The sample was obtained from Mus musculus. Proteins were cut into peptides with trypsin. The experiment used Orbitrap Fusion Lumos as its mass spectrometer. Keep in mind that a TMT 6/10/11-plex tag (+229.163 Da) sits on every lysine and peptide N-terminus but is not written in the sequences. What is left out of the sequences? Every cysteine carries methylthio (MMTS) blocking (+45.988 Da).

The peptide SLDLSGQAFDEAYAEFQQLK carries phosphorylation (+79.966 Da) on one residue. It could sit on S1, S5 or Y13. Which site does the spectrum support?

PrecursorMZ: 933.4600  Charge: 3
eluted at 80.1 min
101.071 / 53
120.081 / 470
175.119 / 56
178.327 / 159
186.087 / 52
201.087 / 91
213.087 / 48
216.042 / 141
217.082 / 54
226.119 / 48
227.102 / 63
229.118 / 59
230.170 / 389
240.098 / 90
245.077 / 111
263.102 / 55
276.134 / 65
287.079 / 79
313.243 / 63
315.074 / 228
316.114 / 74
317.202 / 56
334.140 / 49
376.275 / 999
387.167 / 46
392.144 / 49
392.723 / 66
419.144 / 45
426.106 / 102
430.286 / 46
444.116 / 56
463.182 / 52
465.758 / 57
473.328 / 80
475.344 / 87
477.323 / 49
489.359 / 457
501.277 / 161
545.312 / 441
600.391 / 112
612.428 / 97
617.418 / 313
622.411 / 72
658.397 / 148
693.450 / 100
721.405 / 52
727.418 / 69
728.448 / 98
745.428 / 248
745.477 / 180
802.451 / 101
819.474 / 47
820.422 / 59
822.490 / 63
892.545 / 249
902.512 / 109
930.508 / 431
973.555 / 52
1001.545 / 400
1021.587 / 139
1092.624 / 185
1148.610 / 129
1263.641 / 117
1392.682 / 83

Placement on Y13 fits b5 at 745.428, b7 at 930.508 and b8 at 1001.545; placement on S5 does not. The signal assigned to b3 at 545.312, b7 at 930.508 and b8 at 1001.545 is compatible with Y13 and not with S1. Site: Y13. Peptide: SLDLSGQAFDEAY[Phospho]AEFQQLK.

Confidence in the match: 99%
Peak assignments: 101.071 [Imm-Q]; 120.081 [Imm-F]; 186.087 [internal GQ]; 201.087 [internal EA]; 216.042 [Imm-Y(ph)]; 217.082 [internal DE-CO]; 229.118 [internal LD]; 230.170 [tag ion]; 245.077 [internal DE]; 263.102 [internal FD]; 276.134 [internal FQ]; 287.079 [internal AY[Phospho]-CO]; 315.074 [internal AY[Phospho]]; 316.114 [internal DEA]; 317.202 [b1]; 334.140 [internal AFD]; 376.275 [y1]; 392.144 [internal FDE]; 426.106 [internal EAY[Phospho]-H2O]; 430.286 [b2]; 444.116 [internal EAY[Phospho]]; 463.182 [internal AFDE]; 489.359 [y2]; 545.312 [b3]; 600.391 [y3-NH3]; 617.418 [y3]; 658.397 [b4]; 727.418 [b5-H2O]; 728.448 [y4-NH3]; 745.428 [b5]; 745.477 [y4]; 802.451 [b6]; 892.545 [y5]; 902.512 [a7]; 930.508 [b7]; 973.555 [a8]; 1001.545 [b8]; 1021.587 [y6]; 1092.624 [y7]; 1148.610 [b9]; 1263.641 [b10]; 1392.682 [b11]